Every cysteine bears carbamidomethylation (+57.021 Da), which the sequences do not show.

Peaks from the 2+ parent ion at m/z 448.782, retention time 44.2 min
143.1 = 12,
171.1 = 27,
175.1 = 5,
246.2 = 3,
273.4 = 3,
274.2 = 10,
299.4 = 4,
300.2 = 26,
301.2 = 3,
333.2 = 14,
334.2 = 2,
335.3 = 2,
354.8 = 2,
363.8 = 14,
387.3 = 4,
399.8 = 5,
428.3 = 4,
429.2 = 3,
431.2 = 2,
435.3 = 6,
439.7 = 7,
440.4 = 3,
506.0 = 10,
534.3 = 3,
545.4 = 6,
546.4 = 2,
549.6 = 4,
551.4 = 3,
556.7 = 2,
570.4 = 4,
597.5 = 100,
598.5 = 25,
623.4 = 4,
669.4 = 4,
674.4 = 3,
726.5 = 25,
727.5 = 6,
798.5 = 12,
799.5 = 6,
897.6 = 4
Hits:
1) GLEPLLVR - 0.99
Modified residues: none; Formula: C41H73N11O11; Monoisotopic mass: 895.5491 Da; Bond coverage: 5 of 7; From protein: CRISPR-associated protein CasA (L860_05635, A0A9X5LVB2); Protein's organism: Cutibacterium granulosum; Measured neutral mass: 895.549 Da; Order not fixed by the main ion series: G1-L2, P4-L5
Matched peaks:
* 143.1 = a2
* 171.1 = b2
* 175.1 = y1
* 274.2 = y2
* 299.4 = y5++
* 300.2 = b3
* 363.8 = y6++
* 387.3 = y3
* 597.5 = y5
* 598.5 = y5 M+1
* 623.4 = b6
* 726.5 = y6
* 727.5 = y6 M+1

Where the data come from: Species sampled: Cutibacterium granulosum DSM 20700. Protease: trypsin. Instrument and fragmentation method: Orbitrap Fusion Lumos, CID. The fragment scans are low resolution (about ±0.5 m/z).